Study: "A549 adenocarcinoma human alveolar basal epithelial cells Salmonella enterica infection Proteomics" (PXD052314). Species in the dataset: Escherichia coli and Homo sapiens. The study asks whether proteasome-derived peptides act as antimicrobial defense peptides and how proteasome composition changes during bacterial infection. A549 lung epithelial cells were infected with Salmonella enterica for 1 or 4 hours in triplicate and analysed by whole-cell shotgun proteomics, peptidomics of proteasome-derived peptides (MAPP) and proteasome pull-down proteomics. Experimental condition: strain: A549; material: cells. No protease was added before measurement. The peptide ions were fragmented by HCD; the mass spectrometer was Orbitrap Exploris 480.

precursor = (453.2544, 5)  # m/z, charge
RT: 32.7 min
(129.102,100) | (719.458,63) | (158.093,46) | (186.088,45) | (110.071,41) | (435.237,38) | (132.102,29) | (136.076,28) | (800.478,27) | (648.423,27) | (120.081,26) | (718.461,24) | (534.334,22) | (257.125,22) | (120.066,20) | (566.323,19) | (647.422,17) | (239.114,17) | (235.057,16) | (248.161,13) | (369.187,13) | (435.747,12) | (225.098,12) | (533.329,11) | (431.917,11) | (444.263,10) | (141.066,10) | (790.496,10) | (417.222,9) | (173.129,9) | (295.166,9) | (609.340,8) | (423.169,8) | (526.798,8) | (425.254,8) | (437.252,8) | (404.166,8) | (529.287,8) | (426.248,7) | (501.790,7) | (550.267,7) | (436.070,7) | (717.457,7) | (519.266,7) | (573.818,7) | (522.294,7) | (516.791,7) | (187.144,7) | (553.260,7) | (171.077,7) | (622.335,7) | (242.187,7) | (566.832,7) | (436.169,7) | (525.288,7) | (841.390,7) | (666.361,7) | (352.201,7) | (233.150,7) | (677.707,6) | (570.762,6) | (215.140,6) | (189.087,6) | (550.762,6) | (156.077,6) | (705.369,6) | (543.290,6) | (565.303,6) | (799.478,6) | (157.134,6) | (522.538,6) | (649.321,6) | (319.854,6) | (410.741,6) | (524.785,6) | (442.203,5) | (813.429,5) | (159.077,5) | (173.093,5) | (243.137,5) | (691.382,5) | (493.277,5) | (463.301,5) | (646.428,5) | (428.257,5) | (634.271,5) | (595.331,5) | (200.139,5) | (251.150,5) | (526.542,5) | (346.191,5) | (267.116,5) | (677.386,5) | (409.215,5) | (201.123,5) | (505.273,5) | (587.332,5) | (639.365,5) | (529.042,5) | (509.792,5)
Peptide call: KKGQKVGEFSGANKEKLEATI (high, 90%)
Calculated mass: 2261.2379 Da
Precursor error: -1.0 ppm
Explained intensity: 20%
Cleavages seen: 9 of 20
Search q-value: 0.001
From protein: Thioredoxin (TXN, P10599)
Protein positions: 81-101
Species: Homo sapiens
Observed mass: 2261.236 Da
Matched peaks:
- imm F, 120.08
- b2++, 129.10
- y1, 132.10
- y2-H2O, 215.14
- y2, 233.15
- b4-NH3, 425.25
- b8++, 428.26
- b9-NH3++, 493.28
- b9++, 501.79
- b11-NH3++, 565.30
- b11++, 573.82
- y11++, 587.33
- b12++, 609.34
- y12-NH3++, 622.34
- b13++, 666.36
- b19+++, 677.39